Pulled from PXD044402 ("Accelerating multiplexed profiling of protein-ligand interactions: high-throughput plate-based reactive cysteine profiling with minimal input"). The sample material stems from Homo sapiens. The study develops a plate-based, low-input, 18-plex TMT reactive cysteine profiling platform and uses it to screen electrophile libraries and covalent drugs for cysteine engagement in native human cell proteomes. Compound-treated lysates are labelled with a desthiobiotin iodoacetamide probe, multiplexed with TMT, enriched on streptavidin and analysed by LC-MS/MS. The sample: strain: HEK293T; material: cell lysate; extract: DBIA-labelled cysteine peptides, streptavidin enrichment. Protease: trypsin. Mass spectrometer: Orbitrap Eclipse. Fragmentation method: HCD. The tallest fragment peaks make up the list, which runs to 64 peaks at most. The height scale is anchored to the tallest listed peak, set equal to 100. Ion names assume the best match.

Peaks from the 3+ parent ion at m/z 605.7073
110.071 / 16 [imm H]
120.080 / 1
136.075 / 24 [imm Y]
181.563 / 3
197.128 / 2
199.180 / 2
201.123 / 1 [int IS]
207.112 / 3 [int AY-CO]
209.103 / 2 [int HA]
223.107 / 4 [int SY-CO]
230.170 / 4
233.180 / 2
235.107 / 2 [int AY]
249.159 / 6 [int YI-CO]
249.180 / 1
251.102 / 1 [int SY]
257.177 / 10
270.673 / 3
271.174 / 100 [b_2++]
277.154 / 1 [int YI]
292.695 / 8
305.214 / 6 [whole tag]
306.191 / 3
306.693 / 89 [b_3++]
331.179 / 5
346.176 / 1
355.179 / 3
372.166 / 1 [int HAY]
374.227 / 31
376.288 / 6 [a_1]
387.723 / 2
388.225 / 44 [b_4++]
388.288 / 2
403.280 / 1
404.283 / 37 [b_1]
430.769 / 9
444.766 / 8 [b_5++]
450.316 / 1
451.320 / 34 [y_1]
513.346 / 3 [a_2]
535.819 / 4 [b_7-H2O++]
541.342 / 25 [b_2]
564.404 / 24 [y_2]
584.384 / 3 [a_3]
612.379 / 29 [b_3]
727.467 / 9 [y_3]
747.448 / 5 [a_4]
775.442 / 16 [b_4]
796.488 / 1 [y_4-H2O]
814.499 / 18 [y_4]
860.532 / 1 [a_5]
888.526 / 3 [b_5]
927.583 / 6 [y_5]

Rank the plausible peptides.
[TMTpro]-VHAYIISYLK[TMTpro]
Estimated probability: 99%
Runners-up: nothing close